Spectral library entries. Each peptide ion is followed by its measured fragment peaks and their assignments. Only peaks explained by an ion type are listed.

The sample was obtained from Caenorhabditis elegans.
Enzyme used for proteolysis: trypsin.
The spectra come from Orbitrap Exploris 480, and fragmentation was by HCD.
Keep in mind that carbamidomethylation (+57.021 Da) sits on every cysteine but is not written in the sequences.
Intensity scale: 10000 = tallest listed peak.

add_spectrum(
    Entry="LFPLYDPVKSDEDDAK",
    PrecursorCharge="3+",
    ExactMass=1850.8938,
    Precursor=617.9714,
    MZ=[120.080, 129.102, 130.086, 147.112, 183.148, 211.143, 218.148, 233.164, 261.158, 489.232, 531.252, 531.585, 552.259, 577.251, 609.777, 691.305, 747.850, 779.303, 796.372, 907.401, 1103.523, 1218.556],
    rel_int=[7505, 3303, 1001, 1696, 5098, 4121, 4189, 10000, 1664, 4561, 3701, 4099, 4912, 770, 1126, 4138, 2573, 2832, 7393, 2388, 3499, 1071],
    label=["imm. F", "y1-H2O", "y1-NH3", "y1", "internal-PL-CO", "internal-PL", "y2", "a2", "b2", "internal-PLYD", "y14+++", "y14+++ M+1", "y10++", "y5", "y11++", "y12++", "y13++", "y7", "y14++", "y8", "y10", "y11"]
)
Match confidence: 0.99

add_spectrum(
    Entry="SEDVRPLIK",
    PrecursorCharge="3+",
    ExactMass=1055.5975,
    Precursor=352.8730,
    MZ=[129.102, 130.085, 147.112, 189.086, 199.071, 217.081, 260.196, 294.143, 313.720, 332.109, 363.254, 371.203, 420.766, 466.311, 470.332, 476.282, 485.286, 500.245, 609.405, 626.426, 797.416],
    rel_int=[6694, 6309, 8867, 10000, 500, 3110, 1713, 395, 475, 680, 5249, 900, 6138, 1918, 1278, 1730, 1906, 415, 517, 592, 548],
    label=["y1-H2O", "y1-NH3", "y1", "a2", "b2-H2O", "b2", "y2", "b5++", "y5++", "b3", "y6++", "internal-DVR", "y7++", "internal-VRPL", "y4", "y8-H2O++", "y8++", "internal-EDVR", "y5-NH3", "y5", "b7"]
)
Match confidence: 0.99

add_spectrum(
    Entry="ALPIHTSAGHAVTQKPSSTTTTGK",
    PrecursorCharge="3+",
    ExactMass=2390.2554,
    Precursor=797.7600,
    MZ=[129.101, 157.133, 183.148, 185.127, 204.133, 211.143, 230.113, 282.180, 305.179, 348.201, 358.203, 406.229, 493.257, 528.779, 532.321, 559.787, 578.315, 618.819, 633.362, 668.346, 736.381, 756.912, 757.409, 791.757, 800.910, 836.437, 879.437, 921.455, 930.471, 989.997, 990.490, 999.000, 1007.529, 1055.543, 1056.559, 1095.067, 1104.077, 1118.563, 1135.579, 1155.611, 1236.636, 1335.696],
    rel_int=[1237, 2670, 1666, 1318, 1002, 791, 483, 1407, 821, 1012, 442, 479, 578, 956, 733, 604, 478, 600, 412, 414, 10000, 695, 828, 735, 483, 565, 7381, 443, 3963, 550, 780, 3458, 1192, 837, 776, 490, 2319, 653, 590, 445, 1538, 536],
    label=["y1-H2O", "a2", "internal-LP-CO", "b2", "y2", "internal-LP", "internal-TQ", "b3", "y3", "internal-PIH", "internal-TQK", "y4", "b10++", "b11++", "b5", "y11-NH3++", "b12++", "y12++", "b6", "y13++", "y22+++", "b15++", "b15++ M+1", "precursor-H2O+++", "y16++", "y17++", "y9", "y19-H2O++", "y19++", "y20-H2O++", "y20-NH3++", "y20++", "y10", "y21++", "b11", "y22-H2O++", "y22++", "y11-NH3", "y11", "b12", "y12", "y13"]
)
Match confidence: 0.99